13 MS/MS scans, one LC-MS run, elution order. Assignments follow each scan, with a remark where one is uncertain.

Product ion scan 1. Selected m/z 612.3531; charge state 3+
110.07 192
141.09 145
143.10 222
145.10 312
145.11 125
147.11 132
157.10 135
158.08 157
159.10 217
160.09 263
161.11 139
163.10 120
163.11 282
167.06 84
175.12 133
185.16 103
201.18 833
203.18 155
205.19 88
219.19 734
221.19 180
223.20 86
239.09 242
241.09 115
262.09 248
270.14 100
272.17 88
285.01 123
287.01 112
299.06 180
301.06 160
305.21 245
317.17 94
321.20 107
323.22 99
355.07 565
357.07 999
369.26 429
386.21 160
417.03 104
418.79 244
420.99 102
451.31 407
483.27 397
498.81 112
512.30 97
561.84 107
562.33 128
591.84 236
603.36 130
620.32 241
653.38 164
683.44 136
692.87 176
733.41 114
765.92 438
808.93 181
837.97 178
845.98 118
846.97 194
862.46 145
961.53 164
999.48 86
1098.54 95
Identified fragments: b1²⁺ (369.26); b2²⁺ (418.79); y1 (451.31); b3²⁺ (498.81); b5²⁺ (591.84); y3 (653.38); b7²⁺ (692.87); y6 (999.48); y7 (1098.54)
Best match: (+304.21)-K(+304.21)VC(+57.02)ADSDK(+304.21) (90%)
Chemical formula: C57[13C]21H135N20[15N]3O24S; Precursor neutral mass: 1834.037 Da

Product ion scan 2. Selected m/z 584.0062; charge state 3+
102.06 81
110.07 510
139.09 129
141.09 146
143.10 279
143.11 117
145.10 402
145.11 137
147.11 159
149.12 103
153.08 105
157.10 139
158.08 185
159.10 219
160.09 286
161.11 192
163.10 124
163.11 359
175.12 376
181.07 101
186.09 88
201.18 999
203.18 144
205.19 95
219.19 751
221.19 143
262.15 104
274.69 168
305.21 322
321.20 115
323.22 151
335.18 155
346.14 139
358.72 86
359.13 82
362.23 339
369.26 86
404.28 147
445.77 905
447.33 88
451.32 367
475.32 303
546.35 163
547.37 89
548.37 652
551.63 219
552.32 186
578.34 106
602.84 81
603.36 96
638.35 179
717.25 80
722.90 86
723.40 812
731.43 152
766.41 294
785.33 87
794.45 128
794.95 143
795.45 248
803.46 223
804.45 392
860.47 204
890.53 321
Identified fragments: immonium E (102.06); y1 (175.12); cleaved tag (305.21); b1 (362.23); y5²⁺ (445.77); b2 (475.32); b3 (546.35); precursor-NH3³⁺ (578.34); y8²⁺ (602.84); y9²⁺ (638.35); b5 (731.43); b6 (860.47); y5 (890.53)
Best match: (+304.21)-GIAGQEPGK(+304.21)ER (99%)
Chemical formula: C61[13C]14H128N22[15N]2O23; Precursor neutral mass: 1748.997 Da

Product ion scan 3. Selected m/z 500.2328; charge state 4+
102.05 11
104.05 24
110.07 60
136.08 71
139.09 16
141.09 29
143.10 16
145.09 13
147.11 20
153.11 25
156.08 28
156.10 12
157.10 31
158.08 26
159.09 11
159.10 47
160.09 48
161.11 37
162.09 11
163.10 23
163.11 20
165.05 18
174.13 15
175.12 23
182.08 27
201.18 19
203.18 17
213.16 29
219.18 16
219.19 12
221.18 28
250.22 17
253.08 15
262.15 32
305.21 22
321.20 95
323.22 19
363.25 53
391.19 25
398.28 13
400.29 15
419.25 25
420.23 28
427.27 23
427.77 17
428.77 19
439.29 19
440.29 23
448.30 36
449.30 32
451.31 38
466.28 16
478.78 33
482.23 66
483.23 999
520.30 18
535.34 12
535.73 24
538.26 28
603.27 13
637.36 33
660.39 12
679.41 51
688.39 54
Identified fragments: immonium E (102.05); immonium M (104.05); immonium H (110.07); immonium Y (136.08); y1 (175.12); y2 (262.15); cleaved tag (305.21); y3 (391.19); b1 (420.23); b6²⁺ (535.73); y4 (538.26)
Best match: (+304.21)-DM(+15.99)HHDNYNLFESR (90%)
Chemical formula: C78[13C]7H124N25[15N]O28S; Precursor neutral mass: 1996.902 Da

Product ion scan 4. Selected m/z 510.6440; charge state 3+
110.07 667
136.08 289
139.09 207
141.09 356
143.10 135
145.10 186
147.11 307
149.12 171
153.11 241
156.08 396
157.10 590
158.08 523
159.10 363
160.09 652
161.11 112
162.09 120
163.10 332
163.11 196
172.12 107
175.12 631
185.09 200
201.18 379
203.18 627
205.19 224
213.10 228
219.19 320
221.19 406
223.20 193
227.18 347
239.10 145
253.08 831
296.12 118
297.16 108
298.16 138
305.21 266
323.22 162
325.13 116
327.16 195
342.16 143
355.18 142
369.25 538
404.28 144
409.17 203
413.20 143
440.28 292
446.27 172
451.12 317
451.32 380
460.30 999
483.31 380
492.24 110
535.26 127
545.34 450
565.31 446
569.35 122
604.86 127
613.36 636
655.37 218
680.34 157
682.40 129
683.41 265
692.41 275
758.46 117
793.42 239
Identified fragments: y1 (175.12); cleaved tag (305.21); b1²⁺ (369.25); b3²⁺ (483.31); y5 (565.31); b5²⁺ (569.35); b6²⁺ (604.86); y6 (680.34); y7 (793.42)
Best match: (+304.21)-K(+304.21)LDATAFR (90%)
Chemical formula: C55[13C]14H116N18[15N]2O18; Precursor neutral mass: 1528.910 Da

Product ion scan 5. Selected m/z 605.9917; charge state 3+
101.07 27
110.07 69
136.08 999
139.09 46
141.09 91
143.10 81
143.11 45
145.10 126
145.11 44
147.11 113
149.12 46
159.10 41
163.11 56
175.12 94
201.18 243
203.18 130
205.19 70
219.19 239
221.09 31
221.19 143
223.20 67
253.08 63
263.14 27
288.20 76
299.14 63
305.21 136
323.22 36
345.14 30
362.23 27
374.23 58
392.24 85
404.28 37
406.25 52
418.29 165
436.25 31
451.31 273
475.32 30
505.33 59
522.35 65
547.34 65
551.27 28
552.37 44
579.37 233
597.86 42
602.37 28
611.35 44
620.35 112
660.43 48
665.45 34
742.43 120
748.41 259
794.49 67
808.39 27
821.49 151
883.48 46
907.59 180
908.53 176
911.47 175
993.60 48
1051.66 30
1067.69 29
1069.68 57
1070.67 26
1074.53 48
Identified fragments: immonium Q (101.07); immonium Y (136.08); cleaved tag (305.21); b1 (406.25); y1 (451.31); b2 (505.33); y2 (522.35); y3 (579.37); b3 (620.35); y4 (742.43); b4 (748.41); a5 (883.48); b5 (911.47); b6 (1074.53)
Best match: (+304.21)-TVDQYYYGAK(+304.21) (99%)
Chemical formula: C70[13C]14H126N18[15N]2O24; Precursor neutral mass: 1814.953 Da

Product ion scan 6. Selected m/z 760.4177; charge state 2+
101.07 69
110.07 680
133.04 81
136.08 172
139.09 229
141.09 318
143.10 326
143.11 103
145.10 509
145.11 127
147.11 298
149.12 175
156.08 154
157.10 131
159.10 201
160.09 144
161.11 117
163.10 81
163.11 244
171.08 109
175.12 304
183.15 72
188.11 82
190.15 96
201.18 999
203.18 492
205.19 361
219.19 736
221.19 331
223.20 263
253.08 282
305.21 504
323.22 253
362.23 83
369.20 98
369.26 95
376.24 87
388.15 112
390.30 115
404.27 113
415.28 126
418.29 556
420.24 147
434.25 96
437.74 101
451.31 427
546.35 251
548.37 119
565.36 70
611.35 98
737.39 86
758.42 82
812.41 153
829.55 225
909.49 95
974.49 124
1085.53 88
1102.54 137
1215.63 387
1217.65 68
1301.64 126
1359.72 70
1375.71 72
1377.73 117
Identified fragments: immonium Q (101.07); immonium C(cam) (133.04); a1 (390.30); b1 (418.29); y1 (451.31); b2 (546.35); y2 (611.35); y3 (758.42); b5 (909.49); y5 (974.49); y6-NH3 (1085.53); y6 (1102.54)
Best match: (+304.21)-IQSEFC(+57.02)K(+304.21) (90%)
Chemical formula: C53[13C]14H110N16[15N]2O19S; Precursor neutral mass: 1518.821 Da

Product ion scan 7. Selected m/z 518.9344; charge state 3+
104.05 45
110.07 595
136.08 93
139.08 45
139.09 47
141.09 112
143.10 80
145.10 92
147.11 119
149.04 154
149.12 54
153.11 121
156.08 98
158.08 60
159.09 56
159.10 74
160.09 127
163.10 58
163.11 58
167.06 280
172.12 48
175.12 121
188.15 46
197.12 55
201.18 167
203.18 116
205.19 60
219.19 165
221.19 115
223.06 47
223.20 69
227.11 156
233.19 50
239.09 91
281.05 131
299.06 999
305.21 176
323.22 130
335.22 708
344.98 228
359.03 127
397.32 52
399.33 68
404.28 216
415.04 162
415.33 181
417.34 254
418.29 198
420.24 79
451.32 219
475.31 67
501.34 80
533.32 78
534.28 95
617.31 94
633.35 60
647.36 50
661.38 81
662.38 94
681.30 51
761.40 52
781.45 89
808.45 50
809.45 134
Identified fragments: immonium M (104.05); y1 (175.12); cleaved tag (305.21); b1 (404.28); b3 (633.35); y5 (681.30); b4 (761.40)
Best match: (+304.21)-VNDQLMM(+15.99)VER (45%) or (+304.21)-VNDQLM(+15.99)MVER (45%)
Precursor neutral mass: 1553.781 Da

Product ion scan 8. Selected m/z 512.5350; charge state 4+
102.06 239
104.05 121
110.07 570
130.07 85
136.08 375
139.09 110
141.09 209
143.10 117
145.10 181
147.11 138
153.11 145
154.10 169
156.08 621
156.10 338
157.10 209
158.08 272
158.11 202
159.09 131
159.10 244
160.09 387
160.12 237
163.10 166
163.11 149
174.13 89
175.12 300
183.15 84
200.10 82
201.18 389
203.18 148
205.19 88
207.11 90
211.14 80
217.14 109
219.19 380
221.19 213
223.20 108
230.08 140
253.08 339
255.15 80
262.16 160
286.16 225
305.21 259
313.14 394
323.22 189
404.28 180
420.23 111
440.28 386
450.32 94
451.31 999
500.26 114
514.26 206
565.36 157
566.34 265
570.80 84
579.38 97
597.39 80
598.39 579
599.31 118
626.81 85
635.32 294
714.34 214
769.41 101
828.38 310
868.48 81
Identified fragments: immonium E (102.06); immonium H (110.07); b1 (420.23); y1 (451.31); b7²⁺ (514.26); y2 (566.34); b8²⁺ (570.80); b9-NH3²⁺ (626.81); b9²⁺ (635.32)
Best match: (+304.21)-DANEVGHLELVDK(+304.21) (95%)
Chemical formula: C75[13C]14H147N23[15N]2O29; Precursor neutral mass: 2046.111 Da

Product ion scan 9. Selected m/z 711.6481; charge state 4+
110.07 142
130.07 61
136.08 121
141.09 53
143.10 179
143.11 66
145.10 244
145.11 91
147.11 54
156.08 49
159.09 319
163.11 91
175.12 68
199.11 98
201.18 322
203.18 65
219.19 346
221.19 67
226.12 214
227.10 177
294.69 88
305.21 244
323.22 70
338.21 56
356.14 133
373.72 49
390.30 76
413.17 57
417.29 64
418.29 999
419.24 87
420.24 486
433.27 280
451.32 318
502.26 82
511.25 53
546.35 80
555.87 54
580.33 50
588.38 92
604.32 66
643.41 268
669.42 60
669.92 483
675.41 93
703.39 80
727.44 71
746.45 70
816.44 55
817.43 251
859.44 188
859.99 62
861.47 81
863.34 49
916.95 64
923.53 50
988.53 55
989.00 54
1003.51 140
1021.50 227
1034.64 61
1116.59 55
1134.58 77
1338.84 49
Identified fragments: immonium Y (136.08); cleaved tag (305.21); internal-PEE (356.14); a1 (390.30); internal-PEEG (413.17); b1 (418.29); y1 (451.32); y4²⁺ (555.87); b3 (643.41); y6²⁺ (669.92); y7²⁺ (727.44); y11²⁺ (923.53); y6 (1338.84)
Best match: (+304.21)-IPQPEEGATYDPMLNK(+304.21)K(+304.21) (90%)
Chemical formula: C106[13C]21H207N30[15N]3O37S; Precursor neutral mass: 2842.563 Da

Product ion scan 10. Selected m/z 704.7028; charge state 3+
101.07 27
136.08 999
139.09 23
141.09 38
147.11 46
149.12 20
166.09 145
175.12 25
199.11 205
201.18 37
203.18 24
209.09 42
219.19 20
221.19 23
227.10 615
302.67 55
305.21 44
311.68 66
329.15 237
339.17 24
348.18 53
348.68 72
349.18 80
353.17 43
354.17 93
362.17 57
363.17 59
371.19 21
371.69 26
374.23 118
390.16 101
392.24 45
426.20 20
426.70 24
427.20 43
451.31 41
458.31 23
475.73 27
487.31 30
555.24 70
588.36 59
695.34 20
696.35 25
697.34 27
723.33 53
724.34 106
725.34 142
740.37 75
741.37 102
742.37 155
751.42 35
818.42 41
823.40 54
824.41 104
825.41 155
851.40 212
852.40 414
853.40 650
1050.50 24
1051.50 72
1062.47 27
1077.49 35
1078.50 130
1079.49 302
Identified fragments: immonium Y (136.08); y1 (175.12); b1 (392.24); y4 (458.31); b3 (588.36); b4 (751.42); y7 (818.42); y15-NH3²⁺ (852.40)
Best match: (+304.21)-SPVYIDDTVNMDIAVR (90%)
Chemical formula: C85[13C]7H150N23[15N]O30S; Precursor neutral mass: 2111.087 Da

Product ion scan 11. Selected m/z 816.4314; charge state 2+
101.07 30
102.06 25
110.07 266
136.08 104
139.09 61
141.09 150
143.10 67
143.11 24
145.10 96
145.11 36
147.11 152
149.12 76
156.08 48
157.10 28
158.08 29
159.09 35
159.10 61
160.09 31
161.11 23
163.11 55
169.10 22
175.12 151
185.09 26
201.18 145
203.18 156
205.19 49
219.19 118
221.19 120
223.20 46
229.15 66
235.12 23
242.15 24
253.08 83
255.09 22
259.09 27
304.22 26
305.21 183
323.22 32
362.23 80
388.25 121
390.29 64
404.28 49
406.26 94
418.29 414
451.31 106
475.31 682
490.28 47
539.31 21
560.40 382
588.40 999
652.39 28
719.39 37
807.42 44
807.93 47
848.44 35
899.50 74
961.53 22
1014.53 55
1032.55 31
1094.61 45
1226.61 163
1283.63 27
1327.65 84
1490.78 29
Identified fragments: immonium Y (136.08); y1 (175.12); b1 (406.26); a2 (475.31); precursor-H2O²⁺ (807.42); y7 (899.50); y8 (1014.53); y10 (1226.61)
Best match: (+304.21)-TPDDLTSYFLR (90%)
Chemical formula: C67[13C]7H114N17[15N]O23; Precursor neutral mass: 1630.848 Da

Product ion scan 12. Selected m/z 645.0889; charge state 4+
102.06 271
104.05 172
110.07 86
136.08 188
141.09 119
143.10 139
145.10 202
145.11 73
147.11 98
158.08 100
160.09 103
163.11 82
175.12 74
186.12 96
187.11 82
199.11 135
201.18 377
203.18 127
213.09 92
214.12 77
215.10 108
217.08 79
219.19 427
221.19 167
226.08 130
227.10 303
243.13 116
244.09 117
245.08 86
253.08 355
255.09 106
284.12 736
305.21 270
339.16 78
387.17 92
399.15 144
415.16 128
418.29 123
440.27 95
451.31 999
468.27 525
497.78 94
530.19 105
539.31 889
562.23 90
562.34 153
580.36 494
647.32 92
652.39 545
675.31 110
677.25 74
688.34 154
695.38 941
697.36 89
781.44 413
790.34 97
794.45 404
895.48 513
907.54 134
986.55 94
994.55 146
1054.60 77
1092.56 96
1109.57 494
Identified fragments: immonium E (102.06); immonium M (104.05); immonium Y (136.08); internal-NV-CO (186.12); internal-VD-CO (187.11); internal-PE-CO (199.11); internal-DP (213.09); internal-NV (214.12); internal-VD (215.10); internal-DE-CO (217.08); internal-EN-H2O (226.08); internal-PE (227.10); internal-LE (243.13); internal-EN (244.09); internal-DE (245.08); internal-PEG (284.12); cleaved tag (305.21); internal-DPEG (399.15); internal-PEGM (415.16); y1 (451.31); b1 (468.27); b2 (539.31); internal-PEGMF (562.23); y2-H2O (562.34); y2 (580.36); b3 (652.39); internal-PEGMFL (675.31); y3 (695.38); b4 (781.44); y4 (794.45); b5 (895.48); y5 (907.54); b6 (994.55); y6 (1054.60); b7-NH3 (1092.56); b7 (1109.57)
Best match: (+304.21)-YALENVDPEGMFLVDEK(+304.21) (99%)
Chemical formula: C102[13C]14H181N25[15N]2O36S; Precursor neutral mass: 2576.326 Da

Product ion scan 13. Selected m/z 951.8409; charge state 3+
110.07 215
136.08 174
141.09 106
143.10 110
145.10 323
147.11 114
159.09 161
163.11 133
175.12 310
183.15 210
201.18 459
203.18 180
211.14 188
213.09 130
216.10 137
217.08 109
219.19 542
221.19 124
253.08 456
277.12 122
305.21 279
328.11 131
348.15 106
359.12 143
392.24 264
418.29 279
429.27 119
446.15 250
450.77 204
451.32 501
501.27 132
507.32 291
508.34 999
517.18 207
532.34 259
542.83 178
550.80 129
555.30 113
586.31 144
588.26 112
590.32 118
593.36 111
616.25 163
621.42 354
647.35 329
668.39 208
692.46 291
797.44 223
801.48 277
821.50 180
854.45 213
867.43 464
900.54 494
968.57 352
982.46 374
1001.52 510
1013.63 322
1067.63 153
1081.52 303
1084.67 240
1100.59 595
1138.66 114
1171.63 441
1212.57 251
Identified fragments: immonium Y (136.08); internal-FEA (348.15); internal-QDD (359.12); b1 (392.24); internal-SQDD (446.15); y1 (451.32); y2 (508.34); b2 (555.30); y3 (621.42); b3 (668.39); y4 (692.46); b4 (797.44); y5 (821.50); b5 (854.45); y6 (968.57); b6 (1001.52); y7 (1067.63); b7 (1100.59); y8 (1138.66); b8 (1171.63)
Best match: (+304.21)-SYIEGFVASQDDVAVFEALGK(+304.21) (99%)
Chemical formula: C116[13C]14H201N29[15N]2O40; Precursor neutral mass: 2852.501 Da
Further peaks fit a co-eluting peptide: (+304.21)-LNPTAVLATDETLMVDGYGSASGIR [z=3] - y1 (175.12); b2 (532.34); y6 (590.32); y7 (647.35); b5 (801.48); y9 (867.43); b6 (900.54); y10 (982.46); b7 (1013.63); y11 (1081.52); b8 (1084.67); y12 (1212.57)

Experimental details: The material is from Penaeus vannamei. Proteolysis was carried out with trypsin. Spectrometer: Q Exactive HF.